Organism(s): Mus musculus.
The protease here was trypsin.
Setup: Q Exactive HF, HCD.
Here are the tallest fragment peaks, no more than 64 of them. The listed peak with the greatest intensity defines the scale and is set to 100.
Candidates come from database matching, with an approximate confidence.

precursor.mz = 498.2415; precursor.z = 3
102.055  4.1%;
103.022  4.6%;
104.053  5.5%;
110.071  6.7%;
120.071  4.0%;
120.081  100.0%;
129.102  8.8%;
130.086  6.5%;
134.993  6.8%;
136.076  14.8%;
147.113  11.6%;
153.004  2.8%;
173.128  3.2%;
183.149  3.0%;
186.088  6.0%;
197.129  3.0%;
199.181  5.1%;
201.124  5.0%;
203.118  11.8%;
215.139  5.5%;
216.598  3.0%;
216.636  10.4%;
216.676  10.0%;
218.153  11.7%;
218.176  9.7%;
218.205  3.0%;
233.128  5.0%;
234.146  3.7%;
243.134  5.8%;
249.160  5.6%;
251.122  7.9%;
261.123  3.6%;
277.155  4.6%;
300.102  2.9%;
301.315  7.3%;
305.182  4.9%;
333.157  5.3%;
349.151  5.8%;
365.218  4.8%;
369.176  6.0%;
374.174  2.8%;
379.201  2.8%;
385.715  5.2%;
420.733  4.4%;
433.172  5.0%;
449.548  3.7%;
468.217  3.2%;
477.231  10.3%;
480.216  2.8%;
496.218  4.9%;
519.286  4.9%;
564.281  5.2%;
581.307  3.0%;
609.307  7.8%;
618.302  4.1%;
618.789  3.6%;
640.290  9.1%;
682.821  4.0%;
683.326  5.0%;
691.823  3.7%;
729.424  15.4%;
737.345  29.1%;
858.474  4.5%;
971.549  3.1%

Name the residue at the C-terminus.
That is lysine (K).

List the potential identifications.
IYANFFPYGDASK, 0.99

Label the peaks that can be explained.
120.081 (imm(F)), 737.345 (y7), 136.076 (imm(Y)), 147.113 (y1), 477.231 (y5), 640.290 (y6), 129.102 (y1-H2O), 609.307 (b5), 130.086 (y1-NH3), 369.176 (y7²⁺), 186.088 (internal AN), 349.151 (internal YAN), 249.160 (a2), 333.157 (internal ANF), 433.172 (internal PYGD), 233.128 (internal PY-CO), 305.182 (y3), 496.218 (internal YANF), 277.155 (b2), 234.146 (y2), 261.123 (internal PY), 581.307 (a5)